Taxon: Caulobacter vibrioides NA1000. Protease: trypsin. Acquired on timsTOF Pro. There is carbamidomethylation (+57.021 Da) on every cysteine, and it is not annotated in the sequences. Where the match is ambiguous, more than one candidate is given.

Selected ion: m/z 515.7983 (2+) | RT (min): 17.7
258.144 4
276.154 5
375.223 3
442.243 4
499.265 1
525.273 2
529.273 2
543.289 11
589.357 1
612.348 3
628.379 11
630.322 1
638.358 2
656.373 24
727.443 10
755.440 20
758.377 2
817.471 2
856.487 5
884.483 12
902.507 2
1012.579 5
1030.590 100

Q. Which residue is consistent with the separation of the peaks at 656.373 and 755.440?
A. The interval measures 99.067 and matches valine (V), residue mass 99.068.

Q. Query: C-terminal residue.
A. Residue: lysine (K).

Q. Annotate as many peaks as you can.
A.
- y2 +EK, 276.154
- y3 +V, 375.223
- y5 +TI, 589.357
- y7 +VE, 817.471
- b4, 442.243
- b5 +T, 543.289
- b6 +I, 656.373
- b7 +V, 755.440
- b8 +E, 884.483
- y2-H2O, 258.144
- b5-H2O, 525.273
- b6-H2O, 638.358
- a6, 628.379
- a7, 727.443
- a8, 856.487
- precursor, 1030.590

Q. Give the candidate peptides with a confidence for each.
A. GRVETIVEK (near certain)

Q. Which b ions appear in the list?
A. b4, b5, b6, b7 and b8.

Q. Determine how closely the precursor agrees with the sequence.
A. The computed m/z is 515.7982; the error is therefore +0.2 ppm.

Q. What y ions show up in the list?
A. y2, y3, y5 and y7.